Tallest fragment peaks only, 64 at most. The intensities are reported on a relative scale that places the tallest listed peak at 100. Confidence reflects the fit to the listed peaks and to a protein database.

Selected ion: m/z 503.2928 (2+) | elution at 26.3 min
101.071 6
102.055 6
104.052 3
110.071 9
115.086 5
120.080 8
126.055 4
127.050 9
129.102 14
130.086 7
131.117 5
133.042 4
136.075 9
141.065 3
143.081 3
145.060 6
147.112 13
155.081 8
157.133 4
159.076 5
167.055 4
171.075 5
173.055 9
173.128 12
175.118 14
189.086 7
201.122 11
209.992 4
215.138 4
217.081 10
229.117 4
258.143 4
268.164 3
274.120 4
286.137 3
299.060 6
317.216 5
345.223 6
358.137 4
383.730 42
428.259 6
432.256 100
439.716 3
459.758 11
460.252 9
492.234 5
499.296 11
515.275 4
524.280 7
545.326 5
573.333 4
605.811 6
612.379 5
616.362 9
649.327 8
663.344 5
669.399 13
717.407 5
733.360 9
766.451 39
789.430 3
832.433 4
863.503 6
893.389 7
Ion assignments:
m/z 175.118: y1
m/z 428.259: y4
m/z 499.296: y5
m/z 612.379: y6
m/z 669.399: y7
m/z 766.451: y8
m/z 383.730: y8^2
m/z 863.503: y9
m/z 432.256: y9^2
m/z 143.081: b2
m/z 115.086: a2
m/z 155.081: int(PG)
m/z 268.164: int(PGL)
Possible sequences: {"AAPPGLAGPVR": "99%"}
Formula: C45H76N14O12 | Precursor mass error: -5.6 ppm | Backbone bonds with an ion: 7 of 10 | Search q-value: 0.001 | Measured neutral mass: 1004.571 Da | Residues whose order the peaks leave open: G8-V10

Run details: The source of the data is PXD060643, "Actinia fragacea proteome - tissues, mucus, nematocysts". The analysed material came from Actinia fragacea. Recorded for this sample: extract: SDT buffer protein extract, trypsin digest. Proteolysis was carried out with trypsin. The peptide ions were fragmented by HCD; the mass spectrometer was Q Exactive HF.